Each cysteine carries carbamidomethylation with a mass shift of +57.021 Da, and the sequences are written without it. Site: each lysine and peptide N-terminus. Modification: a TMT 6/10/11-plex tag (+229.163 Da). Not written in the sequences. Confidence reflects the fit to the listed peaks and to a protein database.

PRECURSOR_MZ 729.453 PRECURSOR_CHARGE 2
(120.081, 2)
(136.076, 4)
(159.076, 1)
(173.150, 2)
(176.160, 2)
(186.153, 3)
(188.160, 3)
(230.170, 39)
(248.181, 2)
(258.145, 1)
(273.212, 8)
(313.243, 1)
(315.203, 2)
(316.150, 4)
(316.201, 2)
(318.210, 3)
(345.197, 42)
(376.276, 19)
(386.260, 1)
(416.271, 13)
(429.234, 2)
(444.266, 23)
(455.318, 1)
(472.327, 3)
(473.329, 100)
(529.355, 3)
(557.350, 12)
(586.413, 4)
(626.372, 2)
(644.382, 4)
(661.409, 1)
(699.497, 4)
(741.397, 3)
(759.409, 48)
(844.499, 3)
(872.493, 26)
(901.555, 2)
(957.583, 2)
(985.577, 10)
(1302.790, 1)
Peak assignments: 376.276 = y1 | 473.329 = y2 | 586.413 = y3 | 699.497 = y4 | 901.555 = y6 | 345.197 = b1 | 444.266 = b2 | 557.350 = b3 | 644.382 = b4 | 759.409 = b5 | 872.493 = b6 | 985.577 = b7 | 455.318 = y2-H2O | 626.372 = b4-H2O | 741.397 = b5-H2O | 416.271 = a2 | 529.355 = a3 | 844.499 = a6 | 957.583 = a7 | 316.150 = int LSN(deam) | 429.234 = int LSN(deam)L | 230.170 = tag ion
Likeliest peptide: DVLSN(deam)LIPK (very strong, 99%)
Theoretical neutral mass: 1456.8907 Da
Intensity explained: 90%
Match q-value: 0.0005
Measured neutral mass: 1456.891 Da

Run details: Sample: Mus musculus. Conditions of this sample: strain: C57BL/6 background; material: tibialis anterior muscle; health: mixed: healthy and Duchenne muscular dystrophy models; time: 80 weeks of age; multiplexed genotypes: wild type, mdx, mdx52 (3 mice each); fraction: IEF fraction 25. The protease used was trypsin. Instrument and fragmentation method: Q Exactive, HCD.